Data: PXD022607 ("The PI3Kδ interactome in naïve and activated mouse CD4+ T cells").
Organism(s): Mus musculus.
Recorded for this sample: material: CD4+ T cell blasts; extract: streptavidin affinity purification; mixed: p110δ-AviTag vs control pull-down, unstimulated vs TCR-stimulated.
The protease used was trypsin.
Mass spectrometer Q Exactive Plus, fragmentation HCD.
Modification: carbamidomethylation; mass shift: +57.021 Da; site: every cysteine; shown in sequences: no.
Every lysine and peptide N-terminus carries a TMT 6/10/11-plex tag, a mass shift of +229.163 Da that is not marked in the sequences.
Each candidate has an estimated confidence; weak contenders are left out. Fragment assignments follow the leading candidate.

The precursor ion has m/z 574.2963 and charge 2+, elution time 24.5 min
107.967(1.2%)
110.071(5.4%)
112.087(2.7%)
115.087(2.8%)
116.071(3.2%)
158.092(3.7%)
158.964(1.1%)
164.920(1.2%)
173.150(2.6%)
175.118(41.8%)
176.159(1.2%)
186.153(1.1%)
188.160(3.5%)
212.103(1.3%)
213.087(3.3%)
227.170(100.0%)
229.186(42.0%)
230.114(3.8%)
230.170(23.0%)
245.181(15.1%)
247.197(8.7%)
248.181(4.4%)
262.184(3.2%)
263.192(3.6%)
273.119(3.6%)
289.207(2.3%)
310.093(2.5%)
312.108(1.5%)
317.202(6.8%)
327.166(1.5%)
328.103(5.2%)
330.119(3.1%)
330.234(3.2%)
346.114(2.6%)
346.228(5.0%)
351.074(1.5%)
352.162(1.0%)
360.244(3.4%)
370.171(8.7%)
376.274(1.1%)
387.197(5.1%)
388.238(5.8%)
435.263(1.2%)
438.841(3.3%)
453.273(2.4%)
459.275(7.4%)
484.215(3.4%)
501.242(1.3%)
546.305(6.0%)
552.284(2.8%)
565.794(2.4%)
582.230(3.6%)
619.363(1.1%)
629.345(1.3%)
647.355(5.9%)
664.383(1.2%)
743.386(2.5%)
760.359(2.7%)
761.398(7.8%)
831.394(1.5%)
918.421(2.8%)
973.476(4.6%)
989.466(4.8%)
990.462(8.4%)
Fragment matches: 112.087 (imm. R-NH3), 158.092 (y1-NH3), 175.118 (y1), 212.103 (int(AAS-H2O)), 230.114 (int(AAS)), 230.170 (whole tag), 273.119 (y2-NH3), 289.207 (a1), 317.202 (b1), 360.244 (a2), 370.171 (y3-NH3), 387.197 (y3), 388.238 (b2), 459.275 (b3), 484.215 (y4-NH3), 501.242 (y4), 546.305 (b4), 619.363 (a5), 629.345 (b5-H2O), 647.355 (b5), 743.386 (b6-H2O), 760.359 (y7), 761.398 (b6), 831.394 (y8), 973.476 (b8)
Candidates:
* SAASTNPDR [confident, 99%]
Mass error: -4.5 ppm
Share of listed intensity explained: 37%
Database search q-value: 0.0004
Protein: Nucleolar GTP-binding protein 2 (Gnl2, Q99LH1)
Neutral mass: 1146.578 Da
Order not shown by the fragments: P7-D8